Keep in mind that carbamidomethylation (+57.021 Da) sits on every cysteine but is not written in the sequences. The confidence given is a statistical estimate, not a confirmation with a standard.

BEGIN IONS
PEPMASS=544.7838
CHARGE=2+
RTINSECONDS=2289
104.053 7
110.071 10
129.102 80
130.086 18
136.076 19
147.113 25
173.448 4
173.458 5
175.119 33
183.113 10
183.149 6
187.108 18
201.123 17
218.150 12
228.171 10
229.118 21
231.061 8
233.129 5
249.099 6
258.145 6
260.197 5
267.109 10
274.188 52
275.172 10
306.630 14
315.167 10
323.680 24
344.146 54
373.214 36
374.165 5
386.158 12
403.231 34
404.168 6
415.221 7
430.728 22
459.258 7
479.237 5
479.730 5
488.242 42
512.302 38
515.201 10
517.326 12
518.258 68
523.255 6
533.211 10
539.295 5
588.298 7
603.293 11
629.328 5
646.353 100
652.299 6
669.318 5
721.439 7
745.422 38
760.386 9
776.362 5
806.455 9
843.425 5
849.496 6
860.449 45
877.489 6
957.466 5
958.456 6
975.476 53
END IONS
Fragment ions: 646.353 y5, 518.258 y4, 344.146 b3, 975.476 y8, 274.188 y2, 860.449 y7, 488.242 y8^2, 745.422 y6, 373.214 y6^2, 403.231 y3, 175.119 y1, 323.680 y5^2, 430.728 y7^2, 229.118 b2, 201.123 a2, 228.171 int VK, 315.167 y5-17^2, 231.061 int DD, 958.456 y8-17, 629.328 y5-17, 957.466 y8-18, 479.730 y8-17^2, 479.237 y8-18^2, 843.425 y7-17
Sequence: IDDVKDEVR (confident)
Modified residues: none; Formula: C45H77N13O18; Cleavages seen: 8 of 8; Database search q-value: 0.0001; Protein's organism: Fusobacterium nucleatum; Measured neutral mass: 1087.553 Da
Probable co-eluting peptide: EHHEPYGMESAM(ox)AK (3+, m/z 544.90): 147.113 y1, 218.150 y2, 267.109 b2, 404.168 b3, 523.255 y5, 533.211 b4, 652.299 y6

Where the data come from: This sample is of Fusobacterium nucleatum subsp. nucleatum ATCC 23726 origin. The sample: strain: ATCC 23726; material: cells; genome: NZ_CP028109.1. Digestion: trypsin. Acquisition: HCD on Orbitrap Fusion.